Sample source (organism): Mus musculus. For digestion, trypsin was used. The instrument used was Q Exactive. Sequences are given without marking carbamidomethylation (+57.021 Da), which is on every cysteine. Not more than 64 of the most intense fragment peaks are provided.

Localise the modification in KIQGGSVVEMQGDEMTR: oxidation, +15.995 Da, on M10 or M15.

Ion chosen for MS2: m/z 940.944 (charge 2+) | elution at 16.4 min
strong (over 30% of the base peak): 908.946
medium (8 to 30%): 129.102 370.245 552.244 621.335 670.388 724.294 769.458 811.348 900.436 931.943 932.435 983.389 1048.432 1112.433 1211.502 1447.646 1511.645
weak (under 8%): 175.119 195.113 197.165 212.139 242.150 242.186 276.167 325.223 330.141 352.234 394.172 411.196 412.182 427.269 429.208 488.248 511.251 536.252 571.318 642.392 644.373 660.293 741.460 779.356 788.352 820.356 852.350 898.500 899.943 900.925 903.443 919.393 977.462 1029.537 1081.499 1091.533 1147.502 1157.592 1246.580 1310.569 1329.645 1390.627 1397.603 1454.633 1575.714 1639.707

y4 at 552.244, y6 at 724.294 and y7 at 852.350 can be matched with the modification on M15, but not with it on M10. The answer is M15, corresponding to KIQGGSVVEMQGDEM[+15.9949]TR.

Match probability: 99%
Matched peaks: 175.12: y1, 276.17: y2, 552.24: y4, 724.29: y6, 852.35: y7, 983.39: y8, 1112.43: y9, 1211.50: y10, 1310.57: y11, 1397.60: y12, 1454.63: y13, 1511.65: y14, 1639.71: y15, 820.36: y15(2+), 242.19: b2, 370.25: b3, 427.27: b4, 571.32: b6, 670.39: b7, 769.46: b8, 898.50: b9, 1029.54: b10, 1157.59: b11, 1329.65: b13, 488.25: y4-CH4SO, 660.29: y6-CH4SO, 788.35: y7-CH4SO, 919.39: y8-CH4SO, 1048.43: y9-CH4SO, 1147.50: y10-CH4SO, 1246.58: y11-CH4SO, 1390.63: y13-CH4SO, 1447.65: y14-CH4SO, 1575.71: y15-CH4SO, 811.35: y15-H2O(2+), 352.23: b3-H2O, 642.39: a7, 741.46: a8, 908.95: prec-CH4SO(2+), 931.94: prec-H2O(2+), 932.44: prec-NH3(2+), 242.15: IQ internal, 330.14: QGGS internal